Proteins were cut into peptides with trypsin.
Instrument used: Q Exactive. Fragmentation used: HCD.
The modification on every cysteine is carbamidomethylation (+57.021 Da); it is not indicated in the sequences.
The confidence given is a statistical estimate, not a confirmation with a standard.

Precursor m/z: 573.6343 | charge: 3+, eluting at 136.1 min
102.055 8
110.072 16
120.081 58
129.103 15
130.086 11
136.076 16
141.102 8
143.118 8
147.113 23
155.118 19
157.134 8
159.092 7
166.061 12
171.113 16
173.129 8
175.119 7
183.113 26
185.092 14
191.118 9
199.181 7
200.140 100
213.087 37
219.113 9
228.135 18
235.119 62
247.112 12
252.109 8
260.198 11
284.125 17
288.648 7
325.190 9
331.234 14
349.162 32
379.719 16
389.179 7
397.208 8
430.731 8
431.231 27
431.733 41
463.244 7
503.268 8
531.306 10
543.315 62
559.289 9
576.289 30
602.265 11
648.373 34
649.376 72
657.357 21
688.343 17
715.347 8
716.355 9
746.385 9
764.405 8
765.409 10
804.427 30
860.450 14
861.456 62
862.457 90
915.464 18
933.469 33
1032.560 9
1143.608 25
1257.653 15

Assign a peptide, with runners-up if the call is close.
NLPHNPLEFNPDALK - 99%

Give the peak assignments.
102.055 → immonium E
110.072 → immonium H
120.081 → immonium F
129.103 → y1-18
130.086 → y1-17
147.113 → y1
200.140 → a2
228.135 → b2
260.198 → y2
284.125 → internal-PDA
288.648 → b5^2+
325.190 → b3
331.234 → y3
349.162 → internal-PHN
397.208 → internal-PDAL
543.315 → y5
576.289 → b5
657.357 → y6
688.343 → internal-PHNPLE
746.385 → y13^2+
804.427 → y7
915.464 → b8
933.469 → y8
1143.608 → y10
1257.653 → y11

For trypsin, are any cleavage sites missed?
No missed cleavages.

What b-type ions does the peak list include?
b2, b3, b5 and b8.

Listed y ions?
y1, y2, y3, y5, y6, y7, y8, y10, y11 and y13.